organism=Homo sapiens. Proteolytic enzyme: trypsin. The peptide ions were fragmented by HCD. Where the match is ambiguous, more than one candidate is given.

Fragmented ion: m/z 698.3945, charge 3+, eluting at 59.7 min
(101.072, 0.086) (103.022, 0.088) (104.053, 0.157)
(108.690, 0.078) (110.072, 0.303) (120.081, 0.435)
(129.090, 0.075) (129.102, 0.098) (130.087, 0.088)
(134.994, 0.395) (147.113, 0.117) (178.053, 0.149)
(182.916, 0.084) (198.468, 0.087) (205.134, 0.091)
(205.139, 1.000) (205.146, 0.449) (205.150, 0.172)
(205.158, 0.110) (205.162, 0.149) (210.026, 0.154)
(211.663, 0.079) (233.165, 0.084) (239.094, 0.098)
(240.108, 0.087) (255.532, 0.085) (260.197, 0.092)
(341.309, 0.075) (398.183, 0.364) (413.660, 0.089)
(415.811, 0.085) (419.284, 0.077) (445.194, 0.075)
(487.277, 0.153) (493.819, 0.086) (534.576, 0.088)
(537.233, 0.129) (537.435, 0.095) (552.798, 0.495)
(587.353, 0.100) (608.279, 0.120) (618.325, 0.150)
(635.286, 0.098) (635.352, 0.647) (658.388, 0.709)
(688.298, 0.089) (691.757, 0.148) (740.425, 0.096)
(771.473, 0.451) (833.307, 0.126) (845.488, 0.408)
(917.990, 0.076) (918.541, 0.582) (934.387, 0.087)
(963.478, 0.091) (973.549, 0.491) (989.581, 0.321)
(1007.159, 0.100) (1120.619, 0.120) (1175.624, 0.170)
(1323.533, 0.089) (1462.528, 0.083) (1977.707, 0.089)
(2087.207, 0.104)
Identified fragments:
147.113  y1
260.197  y2
587.353  y5
658.388  y6
771.473  y7
918.541  y8
989.581  y9
1120.619  y10
635.352  b6
845.488  b8
973.549  b9
487.277  b9^2
552.798  b10^2
1175.624  b11
129.102  y1-18
130.087  y1-17
618.325  b6-17
101.072  immonium Q
104.053  immonium M
120.081  immonium F
Top hit: [Gln->pyro-Glu]-QAIKPNPLQMAFLAQQAIK (high)
Theoretical neutral mass: 2092.1503 Da
Precursor error: +5.4 ppm
Intensity explained: 48%
Backbone bonds with an ion: 10 of 18
Species: Homo sapiens
Measured neutral mass: 2092.162 Da